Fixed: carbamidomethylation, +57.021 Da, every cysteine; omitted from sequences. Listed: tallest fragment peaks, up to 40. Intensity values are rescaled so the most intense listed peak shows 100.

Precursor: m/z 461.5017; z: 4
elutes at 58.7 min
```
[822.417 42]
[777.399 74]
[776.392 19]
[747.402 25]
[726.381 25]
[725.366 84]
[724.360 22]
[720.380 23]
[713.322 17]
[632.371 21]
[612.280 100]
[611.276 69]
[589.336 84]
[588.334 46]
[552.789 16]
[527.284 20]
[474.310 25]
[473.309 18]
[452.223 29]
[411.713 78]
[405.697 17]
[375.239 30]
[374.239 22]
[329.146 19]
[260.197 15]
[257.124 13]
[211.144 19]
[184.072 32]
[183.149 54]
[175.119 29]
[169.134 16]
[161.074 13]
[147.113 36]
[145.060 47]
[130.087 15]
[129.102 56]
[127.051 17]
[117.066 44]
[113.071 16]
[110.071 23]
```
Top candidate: KATPEIVDNKDGTVTVR
Certainty: 99%
Runners-up: nothing close
Formula: C78H135N23O28; Calculated mass: 1841.9847 Da; Matched intensity: 18%; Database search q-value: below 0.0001; Precursor neutral mass: 1841.978 Da
Peak assignments:
| m/z | ion |
|---|---|
| 175.119 | y1 |
| 375.239 | y3 |
| 474.310 | y4 |
| 527.284 | b5 |
| 552.789 | y10++ |
| 632.371 | y6 |
| 726.381 | b14-NH3++ |
| 747.402 | y7 |
| 776.392 | b15-H2O++ |
| 822.417 | y15++ |

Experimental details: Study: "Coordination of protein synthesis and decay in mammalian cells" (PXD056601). The material is from Mus musculus. The proteins had been digested by trypsin. Note that the data were acquired on Orbitrap Exploris 480 with HCD fragmentation.